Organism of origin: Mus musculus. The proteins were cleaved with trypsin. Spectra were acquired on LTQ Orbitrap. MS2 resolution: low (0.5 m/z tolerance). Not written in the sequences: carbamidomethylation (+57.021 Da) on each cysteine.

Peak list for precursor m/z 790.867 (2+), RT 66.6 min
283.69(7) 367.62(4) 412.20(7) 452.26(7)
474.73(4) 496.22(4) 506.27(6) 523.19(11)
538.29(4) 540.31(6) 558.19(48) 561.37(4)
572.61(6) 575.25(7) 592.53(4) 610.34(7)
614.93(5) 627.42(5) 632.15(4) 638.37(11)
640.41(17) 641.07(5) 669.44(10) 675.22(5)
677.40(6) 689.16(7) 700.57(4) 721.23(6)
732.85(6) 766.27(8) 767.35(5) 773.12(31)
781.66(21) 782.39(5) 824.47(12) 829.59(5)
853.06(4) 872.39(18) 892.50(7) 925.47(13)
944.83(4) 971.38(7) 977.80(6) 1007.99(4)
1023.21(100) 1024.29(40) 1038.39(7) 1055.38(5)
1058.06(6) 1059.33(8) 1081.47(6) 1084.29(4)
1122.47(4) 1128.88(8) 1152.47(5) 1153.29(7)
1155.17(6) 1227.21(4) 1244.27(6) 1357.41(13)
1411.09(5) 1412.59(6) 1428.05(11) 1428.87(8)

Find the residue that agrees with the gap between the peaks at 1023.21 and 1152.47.
gap=129.26; residue=glutamate (E); residue mass=129.04

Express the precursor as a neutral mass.
It comes to 1579.719 Da, via (m/z − 1.00728) × 2.

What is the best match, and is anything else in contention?
ANDQEPCGWWLAK(+6)
Chance of being right: 99%

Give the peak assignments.
b4-NH3+ (412.20), y4-NH3+ (506.27), y4+ (523.19), b5+ (558.19), y6+ (766.27), y6+ isotope (767.35), p-H2O++ (781.66), b8+ (872.39), y8+ (1023.21), y8+ isotope (1024.29), y9+ (1152.47), b10-NH3+ (1227.21), b10+ (1244.27), b11+ (1357.41)

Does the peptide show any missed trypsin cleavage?
None.